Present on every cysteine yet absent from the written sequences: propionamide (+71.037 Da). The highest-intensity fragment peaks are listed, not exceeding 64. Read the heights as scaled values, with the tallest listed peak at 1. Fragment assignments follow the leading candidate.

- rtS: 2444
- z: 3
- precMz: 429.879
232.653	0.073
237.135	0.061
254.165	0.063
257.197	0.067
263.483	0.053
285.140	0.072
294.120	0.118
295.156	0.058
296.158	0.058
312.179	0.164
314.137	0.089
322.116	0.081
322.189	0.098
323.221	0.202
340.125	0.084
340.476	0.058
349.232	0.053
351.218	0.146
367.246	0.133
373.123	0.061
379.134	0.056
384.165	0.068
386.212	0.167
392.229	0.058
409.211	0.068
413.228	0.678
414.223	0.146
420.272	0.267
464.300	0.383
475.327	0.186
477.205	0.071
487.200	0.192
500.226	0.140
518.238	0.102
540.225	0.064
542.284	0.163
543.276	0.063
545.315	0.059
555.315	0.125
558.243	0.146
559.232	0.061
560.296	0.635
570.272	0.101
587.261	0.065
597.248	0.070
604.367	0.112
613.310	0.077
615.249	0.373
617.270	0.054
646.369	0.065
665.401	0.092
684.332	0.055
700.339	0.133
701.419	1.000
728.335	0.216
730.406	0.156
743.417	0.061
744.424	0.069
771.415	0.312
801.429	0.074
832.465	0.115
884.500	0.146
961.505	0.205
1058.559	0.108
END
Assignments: 312.179 is y_2, 413.228 is y_3, 560.296 is y_4, 730.406 is y_6, 801.429 is y_7, 543.276 is y_9(2+), 340.125 is b_3, 487.200 is b_4, 615.249 is b_6, 728.335 is b_7, 295.156 is y_2-NH3, 542.284 is y_4-H2O, 322.116 is b_3-H2O, 540.225 is b_5-H2O, 597.248 is b_6-H2O, 587.261 is a_6, 700.339 is a_7
Assignment: DSHFAGLFTHR
Estimated probability: 99%
Alternative assignments: none
Mods: none | Formula: C58H82N18O16 | Calculated monoisotopic mass: 1286.6156 Da | Explained intensity: 35% | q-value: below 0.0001 | Protein's organism: Homo sapiens | Neutral mass: 1286.615 Da | Peptide ends: one end was not made by the enzyme

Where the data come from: Species of origin: Homo sapiens. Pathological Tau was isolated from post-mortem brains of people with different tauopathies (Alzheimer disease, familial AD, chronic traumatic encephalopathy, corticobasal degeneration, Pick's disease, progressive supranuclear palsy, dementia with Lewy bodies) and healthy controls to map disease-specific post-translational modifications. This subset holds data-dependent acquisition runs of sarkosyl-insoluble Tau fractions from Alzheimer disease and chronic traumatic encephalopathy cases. Sample conditions: material: cerebral cortex; clinical group: Alzheimer disease; extract: sarkosyl-insoluble fraction. The sample was digested using trypsin. Instrument for these spectra: timsTOF Pro.